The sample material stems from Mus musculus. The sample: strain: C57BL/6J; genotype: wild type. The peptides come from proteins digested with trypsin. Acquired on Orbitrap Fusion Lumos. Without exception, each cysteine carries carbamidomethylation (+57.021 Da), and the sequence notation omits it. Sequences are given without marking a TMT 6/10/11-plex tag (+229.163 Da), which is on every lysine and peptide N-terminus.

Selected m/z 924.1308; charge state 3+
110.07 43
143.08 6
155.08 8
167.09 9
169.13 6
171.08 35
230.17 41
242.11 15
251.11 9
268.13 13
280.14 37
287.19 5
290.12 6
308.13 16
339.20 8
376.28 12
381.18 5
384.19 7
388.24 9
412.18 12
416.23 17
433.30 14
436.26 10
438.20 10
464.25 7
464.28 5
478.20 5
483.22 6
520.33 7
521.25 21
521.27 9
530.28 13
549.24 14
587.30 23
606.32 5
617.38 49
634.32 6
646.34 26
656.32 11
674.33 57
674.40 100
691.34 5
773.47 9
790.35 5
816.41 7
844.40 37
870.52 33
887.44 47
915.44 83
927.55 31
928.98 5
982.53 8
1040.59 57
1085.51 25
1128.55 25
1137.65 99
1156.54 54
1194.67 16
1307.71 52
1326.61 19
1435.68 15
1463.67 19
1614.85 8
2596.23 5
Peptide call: GENGSP[+15.9949]GAP[+15.9949]GAP[+15.9949]GHP[+15.9949]GPP[+15.9949]GPVGPSGK (more likely than not, 75%); something else (less likely, 25%)
Assignments: 376.28 y1, 433.30 y2, 520.33 y3, 617.38 y4, 674.40 y5, 773.47 y6, 870.52 y7, 927.55 y8, 464.28 y8^2, 1040.59 y9, 1137.65 y10, 1194.67 y11, 1307.71 y12, 1614.85 y15, 287.19 b1, 416.23 b2, 530.28 b3, 587.30 b4, 674.33 b5, 844.40 b7, 915.44 b8, 1085.51 b10, 1156.54 b11, 1326.61 b13, 1463.67 b14, 656.32 b5-H2O, 388.24 a2, 646.34 a5, 816.41 a7, 887.44 a8, 1128.55 a11, 1435.68 a14, 143.08 int. P[+15.9949]G-CO, 155.08 int. GP, 171.08 int. P[+15.9949]G, 242.11 int. P[+15.9949]GA, 251.11 int. HP[+15.9949], 268.13 int. P[+15.9949]GP, 308.13 int. P[+15.9949]GH, 381.18 int. P[+15.9949]GPP[+15.9949], 412.18 int. P[+15.9949]GAP[+15.9949]G, 438.20 int. P[+15.9949]GPP[+15.9949]G, 464.25 int. PP[+15.9949]GPV, 478.20 int. P[+15.9949]GHP[+15.9949]G, 483.22 int. P[+15.9949]GAP[+15.9949]GA, 521.27 int. PP[+15.9949]GPVG, 549.24 int. P[+15.9949]GAP[+15.9949]GH, 110.07 H immonium, 230.17 intact tag